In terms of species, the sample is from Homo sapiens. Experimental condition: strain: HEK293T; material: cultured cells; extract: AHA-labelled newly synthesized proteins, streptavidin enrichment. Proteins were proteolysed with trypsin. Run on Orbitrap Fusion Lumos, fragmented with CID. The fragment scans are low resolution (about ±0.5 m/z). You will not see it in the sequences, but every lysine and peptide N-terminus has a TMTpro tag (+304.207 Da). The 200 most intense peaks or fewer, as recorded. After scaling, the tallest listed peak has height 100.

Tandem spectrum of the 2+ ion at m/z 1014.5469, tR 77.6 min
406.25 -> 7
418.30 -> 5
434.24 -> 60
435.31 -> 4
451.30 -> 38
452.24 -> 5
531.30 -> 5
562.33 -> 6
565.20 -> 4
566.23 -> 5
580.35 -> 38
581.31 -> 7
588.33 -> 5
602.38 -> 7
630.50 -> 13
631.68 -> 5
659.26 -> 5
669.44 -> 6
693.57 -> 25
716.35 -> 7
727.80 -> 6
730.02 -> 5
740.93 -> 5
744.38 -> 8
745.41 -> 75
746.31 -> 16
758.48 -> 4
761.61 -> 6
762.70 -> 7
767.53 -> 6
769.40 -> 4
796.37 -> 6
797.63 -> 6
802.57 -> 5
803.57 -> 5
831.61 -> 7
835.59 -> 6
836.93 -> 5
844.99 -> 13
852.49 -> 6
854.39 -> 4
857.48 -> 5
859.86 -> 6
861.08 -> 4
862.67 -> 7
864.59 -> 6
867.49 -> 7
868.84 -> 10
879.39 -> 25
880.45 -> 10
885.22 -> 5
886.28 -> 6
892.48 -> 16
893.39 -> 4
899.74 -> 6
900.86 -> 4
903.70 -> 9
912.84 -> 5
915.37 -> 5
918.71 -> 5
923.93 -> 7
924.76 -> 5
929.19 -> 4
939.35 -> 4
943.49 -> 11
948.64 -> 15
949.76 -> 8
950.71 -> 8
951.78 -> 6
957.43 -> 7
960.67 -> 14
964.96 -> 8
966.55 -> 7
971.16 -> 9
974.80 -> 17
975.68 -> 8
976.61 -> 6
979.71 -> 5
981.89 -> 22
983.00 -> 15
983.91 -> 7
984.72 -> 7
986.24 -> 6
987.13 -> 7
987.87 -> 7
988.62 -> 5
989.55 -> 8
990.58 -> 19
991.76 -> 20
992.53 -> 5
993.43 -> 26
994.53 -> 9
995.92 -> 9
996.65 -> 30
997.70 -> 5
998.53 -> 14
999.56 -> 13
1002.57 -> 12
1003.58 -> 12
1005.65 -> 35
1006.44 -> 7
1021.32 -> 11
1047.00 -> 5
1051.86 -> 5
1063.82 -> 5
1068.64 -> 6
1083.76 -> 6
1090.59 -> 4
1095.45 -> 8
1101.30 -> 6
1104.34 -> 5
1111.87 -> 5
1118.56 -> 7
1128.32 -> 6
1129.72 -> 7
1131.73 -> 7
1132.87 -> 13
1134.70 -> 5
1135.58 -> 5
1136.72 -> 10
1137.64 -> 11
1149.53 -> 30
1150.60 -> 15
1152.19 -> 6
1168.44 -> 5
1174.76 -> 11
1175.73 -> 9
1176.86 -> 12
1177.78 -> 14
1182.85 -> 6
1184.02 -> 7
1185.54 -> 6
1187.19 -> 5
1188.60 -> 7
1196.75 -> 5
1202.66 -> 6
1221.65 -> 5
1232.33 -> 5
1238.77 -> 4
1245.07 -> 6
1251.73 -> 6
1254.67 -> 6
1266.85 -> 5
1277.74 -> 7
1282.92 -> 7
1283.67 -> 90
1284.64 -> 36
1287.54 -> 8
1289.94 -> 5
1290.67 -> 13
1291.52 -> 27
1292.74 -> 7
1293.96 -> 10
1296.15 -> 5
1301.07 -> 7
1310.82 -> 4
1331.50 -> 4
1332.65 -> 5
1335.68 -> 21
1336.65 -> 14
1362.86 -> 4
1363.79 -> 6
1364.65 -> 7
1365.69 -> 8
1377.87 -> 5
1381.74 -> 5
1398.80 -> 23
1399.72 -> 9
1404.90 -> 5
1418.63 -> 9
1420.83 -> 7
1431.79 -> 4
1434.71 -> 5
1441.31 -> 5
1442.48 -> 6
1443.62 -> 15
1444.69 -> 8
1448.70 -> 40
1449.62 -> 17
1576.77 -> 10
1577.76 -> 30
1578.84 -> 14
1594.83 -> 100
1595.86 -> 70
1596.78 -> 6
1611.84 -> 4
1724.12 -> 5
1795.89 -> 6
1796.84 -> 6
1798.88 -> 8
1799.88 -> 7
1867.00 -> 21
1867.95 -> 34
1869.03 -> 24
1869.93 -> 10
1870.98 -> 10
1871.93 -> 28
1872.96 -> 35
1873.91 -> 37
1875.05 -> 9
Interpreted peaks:
y1 +K	451.30
y2 +E	580.35
y3 +I	693.57
y4 +W	879.39
y6 +EQ	1136.72
y7 +F	1283.67
y8 +D	1398.80
y10 +PV	1594.83
b1 +E	434.24
b2 +P	531.30
b3 +V	630.50
b4 +D	745.41
b5 +F	892.48
b7 +EQ	1149.53
b8 +W	1335.68
b9 +I	1448.70
b10 +E	1577.76
y2-H2O	562.33
y5-H2O	989.55
y5-NH3	990.58
y6-H2O	1118.56
b6-H2O	1003.58
b9-NH3	1431.79
a1	406.25
a3	602.38
precursor-H2O^2	1005.65
b1 M+1	435.31
y1 M+1	452.24
y2 M+1	581.31
b3 M+1	631.68
b4 M+1	746.31
y4 M+1	880.45
b5 M+1	893.39
b7 M+1	1150.60
y7 M+1	1284.64
b8 M+1	1336.65
y8 M+1	1399.72
b9 M+1	1449.62
b10 M+1	1578.84
y10 M+1	1595.86
Proposed sequence: EPVDFEQWIEK
Chance of being right: 0.99
Monoisotopic mass: 2027.0861 Da
Share of listed intensity explained: 42%
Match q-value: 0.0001
From protein: Intraflagellar transport protein 25 homolog (IFT25, Q9Y547)
Location: 81-91
Protein's organism: Homo sapiens
Measured neutral mass: 2027.079 Da
Order not shown by the fragments: E6-Q7